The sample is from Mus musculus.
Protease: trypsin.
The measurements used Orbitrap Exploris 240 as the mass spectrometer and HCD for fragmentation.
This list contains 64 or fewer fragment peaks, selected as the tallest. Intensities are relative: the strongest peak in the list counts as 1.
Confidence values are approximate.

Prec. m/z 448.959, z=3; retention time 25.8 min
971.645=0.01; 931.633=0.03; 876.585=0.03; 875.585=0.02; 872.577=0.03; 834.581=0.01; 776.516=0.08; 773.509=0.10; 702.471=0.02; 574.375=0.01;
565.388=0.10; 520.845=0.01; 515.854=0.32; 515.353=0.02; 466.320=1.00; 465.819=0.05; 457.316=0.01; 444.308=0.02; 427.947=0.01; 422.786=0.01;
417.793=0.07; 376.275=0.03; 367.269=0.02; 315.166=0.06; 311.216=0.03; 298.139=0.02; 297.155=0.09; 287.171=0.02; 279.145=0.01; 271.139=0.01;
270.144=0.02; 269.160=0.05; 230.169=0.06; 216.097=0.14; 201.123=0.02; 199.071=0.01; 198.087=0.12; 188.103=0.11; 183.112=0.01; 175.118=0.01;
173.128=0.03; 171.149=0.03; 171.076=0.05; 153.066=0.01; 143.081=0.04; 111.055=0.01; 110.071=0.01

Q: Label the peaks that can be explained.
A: 376.28 -> y1 +K(tmt); 367.27 -> y2++ +K(tmt); 834.58 -> y3 +T; 417.79 -> y3++; 931.63 -> y4 +P; 466.32 -> y4++; 515.85 -> y5++ +V; 565.39 -> y6++ +V; 216.10 -> b2 +NT; 315.17 -> b3 +V; 457.32 -> y4-H2O++; 198.09 -> b2-H2O; 199.07 -> b2-NH3; 297.16 -> b3-H2O; 298.14 -> b3-NH3; 188.10 -> a2; 287.17 -> a3; 173.13 -> int TV-CO; 183.11 -> int TV-H2O; 201.12 -> int TV; 230.17 -> intact tag

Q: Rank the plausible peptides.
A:
#1 NTVVPTK(tmt)K(tmt)	0.99

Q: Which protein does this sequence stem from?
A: Endoplasmic reticulum chaperone BiP (Hspa5, P20029), residues 441 to 448.